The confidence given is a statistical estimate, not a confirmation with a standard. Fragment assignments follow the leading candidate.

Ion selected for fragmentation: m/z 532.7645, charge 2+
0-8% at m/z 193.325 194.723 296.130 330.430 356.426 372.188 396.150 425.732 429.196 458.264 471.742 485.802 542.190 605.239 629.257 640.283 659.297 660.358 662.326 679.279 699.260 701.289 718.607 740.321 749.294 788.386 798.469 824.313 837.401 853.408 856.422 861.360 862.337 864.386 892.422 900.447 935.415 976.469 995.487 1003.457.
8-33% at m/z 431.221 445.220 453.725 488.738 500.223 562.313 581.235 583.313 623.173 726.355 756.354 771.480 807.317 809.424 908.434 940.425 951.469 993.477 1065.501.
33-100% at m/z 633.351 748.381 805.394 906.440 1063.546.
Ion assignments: y9-NH3(2+) 445.220, y9(2+) 453.725, y4-NH3 458.264, y5 562.313, y6 633.351, y7 748.381, y8 805.394, y9 906.440, y10 993.477
Best match: ASTGDASQSLK, probability 0.99
Monoisotopic mass: 1063.5146 Da | Mass error: -0.1 ppm | Cleavages seen: 6 of 10 | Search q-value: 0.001 | Species: Periconia digitata | Order not shown by the fragments: S7-K11

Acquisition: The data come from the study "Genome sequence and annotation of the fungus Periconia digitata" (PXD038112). Sample species: Periconia digitata. Sample details: strain: Y3 (CNCM I-4278); material: mycelium. The digestion used trypsin. Measured on timsTOF Pro.